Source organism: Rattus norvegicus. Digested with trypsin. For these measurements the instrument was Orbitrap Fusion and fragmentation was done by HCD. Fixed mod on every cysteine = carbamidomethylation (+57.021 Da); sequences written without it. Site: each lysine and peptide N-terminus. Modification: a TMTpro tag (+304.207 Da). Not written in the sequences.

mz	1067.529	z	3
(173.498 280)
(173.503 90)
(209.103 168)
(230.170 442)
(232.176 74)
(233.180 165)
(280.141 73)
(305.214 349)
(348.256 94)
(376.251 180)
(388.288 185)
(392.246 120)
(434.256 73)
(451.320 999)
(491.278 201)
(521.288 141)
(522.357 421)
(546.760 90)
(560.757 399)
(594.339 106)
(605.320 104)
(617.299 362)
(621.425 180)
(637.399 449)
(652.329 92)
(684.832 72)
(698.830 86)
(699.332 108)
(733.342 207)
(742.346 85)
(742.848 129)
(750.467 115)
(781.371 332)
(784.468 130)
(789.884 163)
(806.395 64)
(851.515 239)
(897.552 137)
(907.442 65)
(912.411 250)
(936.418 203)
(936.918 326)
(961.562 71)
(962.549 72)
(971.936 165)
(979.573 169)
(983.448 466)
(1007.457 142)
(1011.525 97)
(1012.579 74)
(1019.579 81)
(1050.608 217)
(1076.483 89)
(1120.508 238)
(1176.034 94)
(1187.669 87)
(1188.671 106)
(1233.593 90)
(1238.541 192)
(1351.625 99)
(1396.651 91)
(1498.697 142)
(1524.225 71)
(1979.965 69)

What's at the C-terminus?
Lysine, written K.

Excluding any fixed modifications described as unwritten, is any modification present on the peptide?
No, none to report.

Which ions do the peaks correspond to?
[(451.320, "y1 +K"), (522.357, "y2 +A"), (621.425, "y3 +V"), (750.467, "y4 +E"), (851.515, "y5 +T"), (979.573, "y6 +Q"), (1050.608, "y7 +A"), (1187.669, "y8 +H"), (594.339, "y8^2"), (392.246, "b1 +S"), (521.288, "b2 +E"), (652.329, "b3 +M"), (781.371, "b4 +E"), (912.411, "b5 +M"), (983.448, "b6 +A"), (1120.508, "b7 +H"), (560.757, "b7^2"), (1233.593, "b8 +L"), (617.299, "b8^2"), (1396.651, "b9 +Y"), (698.830, "b9^2"), (742.346, "b10^2 +S"), (936.418, "b13^2 +LCD"), (971.936, "b14^2 +A"), (1007.457, "b15^2 +A"), (961.562, "y6-18"), (962.549, "y6-17"), (733.342, "b10-18^2"), (789.884, "b11-18^2"), (209.103, "int. AH"), (280.141, "int. AAH"), (305.214, "tag ion"), (699.332, "b9^2 13C"), (742.848, "b10^2 13C"), (936.918, "b13^2 13C"), (1188.671, "y8 13C")]

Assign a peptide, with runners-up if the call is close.
1. SEMEMAHLYSLCDAAHAQTEVAK (99%)